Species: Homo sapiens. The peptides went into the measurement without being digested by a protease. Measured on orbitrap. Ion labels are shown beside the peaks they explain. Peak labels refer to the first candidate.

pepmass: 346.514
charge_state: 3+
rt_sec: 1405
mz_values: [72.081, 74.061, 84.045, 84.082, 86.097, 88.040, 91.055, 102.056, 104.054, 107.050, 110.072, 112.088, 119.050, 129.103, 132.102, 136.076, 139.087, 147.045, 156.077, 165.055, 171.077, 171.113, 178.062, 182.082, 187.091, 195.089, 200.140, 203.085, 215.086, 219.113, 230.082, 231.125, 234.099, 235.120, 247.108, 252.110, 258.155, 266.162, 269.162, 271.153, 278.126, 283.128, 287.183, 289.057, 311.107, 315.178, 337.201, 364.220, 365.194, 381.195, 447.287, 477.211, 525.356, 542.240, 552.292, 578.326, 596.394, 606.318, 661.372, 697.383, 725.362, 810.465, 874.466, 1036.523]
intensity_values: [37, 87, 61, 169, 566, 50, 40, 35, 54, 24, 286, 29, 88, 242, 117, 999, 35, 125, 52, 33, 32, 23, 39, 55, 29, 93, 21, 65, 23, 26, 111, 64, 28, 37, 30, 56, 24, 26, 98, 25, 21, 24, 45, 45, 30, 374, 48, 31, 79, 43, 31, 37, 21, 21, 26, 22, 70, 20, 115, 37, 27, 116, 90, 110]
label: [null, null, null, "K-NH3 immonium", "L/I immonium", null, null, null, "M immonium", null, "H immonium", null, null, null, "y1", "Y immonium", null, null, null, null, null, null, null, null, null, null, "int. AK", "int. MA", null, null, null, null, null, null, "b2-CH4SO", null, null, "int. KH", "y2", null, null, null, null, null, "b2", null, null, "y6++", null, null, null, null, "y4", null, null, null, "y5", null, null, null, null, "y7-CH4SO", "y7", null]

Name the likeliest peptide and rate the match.
YM[Oxidation]MAKKHL 0.95

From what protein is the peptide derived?
Heat shock protein HSP 90-beta (HSP90AB1, P08238), residues 619 to 626 (other genes whose proteins hold it: 1).

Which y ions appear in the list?
y1, y2, y4, y5, y6 and y7.

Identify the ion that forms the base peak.
Assignment for m/z 136.076: Y immonium, i.e. the immonium ion of tyrosine.

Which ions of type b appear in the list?
b2.